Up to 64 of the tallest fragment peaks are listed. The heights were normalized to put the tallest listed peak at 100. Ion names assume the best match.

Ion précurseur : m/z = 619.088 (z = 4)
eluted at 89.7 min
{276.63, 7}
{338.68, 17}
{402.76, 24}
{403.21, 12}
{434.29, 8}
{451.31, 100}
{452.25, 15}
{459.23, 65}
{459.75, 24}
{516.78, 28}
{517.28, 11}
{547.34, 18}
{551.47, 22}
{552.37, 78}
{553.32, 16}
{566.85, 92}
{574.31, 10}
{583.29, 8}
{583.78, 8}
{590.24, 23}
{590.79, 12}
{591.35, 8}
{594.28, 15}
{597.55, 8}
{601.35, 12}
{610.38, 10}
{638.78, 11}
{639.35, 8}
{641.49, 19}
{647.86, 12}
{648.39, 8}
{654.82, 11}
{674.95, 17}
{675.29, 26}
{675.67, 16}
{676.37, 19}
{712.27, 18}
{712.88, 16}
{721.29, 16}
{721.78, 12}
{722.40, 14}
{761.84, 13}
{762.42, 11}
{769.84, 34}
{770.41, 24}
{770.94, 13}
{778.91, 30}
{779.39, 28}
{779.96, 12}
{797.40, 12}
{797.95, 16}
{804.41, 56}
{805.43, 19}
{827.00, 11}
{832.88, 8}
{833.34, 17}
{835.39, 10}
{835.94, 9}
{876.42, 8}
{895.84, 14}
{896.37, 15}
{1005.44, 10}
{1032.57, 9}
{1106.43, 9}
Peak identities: 451.31 y1 +K(tmtpro) | 552.37 y2 +T | 276.63 y2²⁺ | 583.29 y9²⁺ | 647.86 y10²⁺ +E | 721.29 y11²⁺ +F | 778.91 y12²⁺ +D | 835.39 y13²⁺ +I | 434.29 b1 +(tmtpro)-E | 547.34 b2 +L | 804.41 b4 +EQ | 459.23 b5²⁺ +I | 1032.57 b6 +D | 654.82 b8²⁺ +FE | 761.84 b10²⁺ +DV | 797.40 b11²⁺ +A | 832.88 b12²⁺ +A | 876.42 b13²⁺ +S | 452.25 y1 isotope | 553.32 y2 isotope | 805.43 b4 isotope
Putative peptide: (tmtpro)-ELEQIDFEDVAASGLTK(tmtpro) [secure]
Elemental formula: C97[13C]14H179N21[15N]4O37; Calculated mass: 2472.3245 Da; Share of listed intensity explained: 41%; Cleavages seen: 13 of 16; Protein: Small ribosomal subunit protein uS2 (rpsB, A0A291QG86); Organism: Streptomyces formicae; Residues whose order the peaks leave open: E3-Q4, D9-V10, G14-L15

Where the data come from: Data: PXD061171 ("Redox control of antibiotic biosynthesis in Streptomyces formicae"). The sample is from Streptomyces formicae. Conditions of this sample: material: whole-cell biomass; medium: SFM agar; time: 5 days growth. Proteins were subjected to digestion with trypsin. These are CID spectra acquired on Orbitrap Eclipse. Fragment m/z values are accurate only to about 0.5.